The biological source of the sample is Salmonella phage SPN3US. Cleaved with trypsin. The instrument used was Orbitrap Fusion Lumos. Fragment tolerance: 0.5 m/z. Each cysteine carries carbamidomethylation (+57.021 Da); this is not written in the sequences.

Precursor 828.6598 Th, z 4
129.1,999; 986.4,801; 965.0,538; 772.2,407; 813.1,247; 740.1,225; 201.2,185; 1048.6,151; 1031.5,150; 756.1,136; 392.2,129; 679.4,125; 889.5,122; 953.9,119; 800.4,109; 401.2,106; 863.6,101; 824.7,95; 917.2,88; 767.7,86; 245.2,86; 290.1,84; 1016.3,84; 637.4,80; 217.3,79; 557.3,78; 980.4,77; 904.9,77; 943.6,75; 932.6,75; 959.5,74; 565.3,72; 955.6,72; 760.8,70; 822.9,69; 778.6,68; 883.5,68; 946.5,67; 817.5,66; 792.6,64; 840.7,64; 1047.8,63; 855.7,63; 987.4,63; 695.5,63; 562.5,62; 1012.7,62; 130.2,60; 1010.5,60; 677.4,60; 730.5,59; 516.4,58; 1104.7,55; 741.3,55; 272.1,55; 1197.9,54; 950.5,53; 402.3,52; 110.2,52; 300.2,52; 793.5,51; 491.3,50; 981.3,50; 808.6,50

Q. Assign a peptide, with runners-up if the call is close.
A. DIKPFM(ox)VADALADFSREEHLM(ox)ALNYVAGR (confident)

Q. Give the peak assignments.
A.
- 110.2: Imm-H
- 201.2: a2+
- 562.5: y10++
- 565.3: y5+
- 679.4: y6+
- 695.5: y12++
- 792.6: y7+
- 863.6: y8+
- 953.9: y25+++ or b17-NH3++
- 965.0: b25-H2O+++
- 1010.5: y9+
- 1012.7: y17++
- 1197.9: y21++

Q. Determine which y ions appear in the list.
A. y5, y6, y7, y8, y9, y10, y12, y17 and y21.

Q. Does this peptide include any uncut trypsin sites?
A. 1 (after R16).

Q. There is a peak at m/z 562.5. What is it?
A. The identity of the m/z 562.5 peak is y10++: the last 10 residues (LMALNYVAGR), charge 2+.